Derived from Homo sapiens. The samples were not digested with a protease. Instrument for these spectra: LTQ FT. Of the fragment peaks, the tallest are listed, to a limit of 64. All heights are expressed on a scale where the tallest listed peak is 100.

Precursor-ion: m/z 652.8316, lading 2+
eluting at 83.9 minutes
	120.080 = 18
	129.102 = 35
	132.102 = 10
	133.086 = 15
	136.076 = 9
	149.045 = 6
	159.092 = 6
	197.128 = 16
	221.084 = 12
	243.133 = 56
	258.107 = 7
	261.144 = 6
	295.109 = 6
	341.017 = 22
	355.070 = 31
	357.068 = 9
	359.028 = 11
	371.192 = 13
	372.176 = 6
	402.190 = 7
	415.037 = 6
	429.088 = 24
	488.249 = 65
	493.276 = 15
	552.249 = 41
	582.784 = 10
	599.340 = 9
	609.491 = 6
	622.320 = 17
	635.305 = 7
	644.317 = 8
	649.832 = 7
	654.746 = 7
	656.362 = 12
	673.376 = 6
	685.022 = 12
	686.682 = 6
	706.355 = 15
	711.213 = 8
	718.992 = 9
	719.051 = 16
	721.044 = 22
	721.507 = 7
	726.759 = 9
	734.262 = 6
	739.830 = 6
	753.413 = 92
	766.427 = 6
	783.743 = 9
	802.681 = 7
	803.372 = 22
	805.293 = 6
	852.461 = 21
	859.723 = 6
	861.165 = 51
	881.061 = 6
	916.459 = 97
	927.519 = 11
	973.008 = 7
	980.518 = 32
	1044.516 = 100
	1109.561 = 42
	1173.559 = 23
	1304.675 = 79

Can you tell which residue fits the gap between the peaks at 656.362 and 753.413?
The distance between the peaks is 97.051, which fits the residue mass of proline (P), 97.053.

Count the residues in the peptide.
The peptide is 11 residues long.

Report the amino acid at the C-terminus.
That is leucine or isoleucine (L/I).

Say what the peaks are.
- 1044.52: b9
- 916.46: b8
- 753.41: y7
- 488.25: b4-CH4SO
- 243.13: y2-H2O
- 1109.56: b10-CH4SO
- 552.25: b4
- 980.52: b9-CH4SO
- 1173.56: b10
- 803.37: b7
- 852.46: b8-CH4SO
- 120.08: immonium F
- 622.32: int. PPGLQE
- 493.28: int. PPGLQ
- 371.19: y3-H2O
- 656.36: y6
- 132.10: y1
- 644.32: p-NH3^2+
- 258.11: int. QE
- 402.19: b7^2+
- 261.14: y2
- 295.11: int. FM[+15.9949]
- 372.18: y3-NH3

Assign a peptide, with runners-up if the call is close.
#1 KEFM[+15.9949]PPGLQEL - 0.99

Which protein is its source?
Serine--tRNA ligase, cytoplasmic (SARS1, P49591), residues 457 to 467.

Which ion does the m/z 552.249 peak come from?
What appears at m/z 552.249 is b4, namely the first 4 residues (KEFM), charge 1+.

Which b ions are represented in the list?
b4, b7, b8, b9 and b10.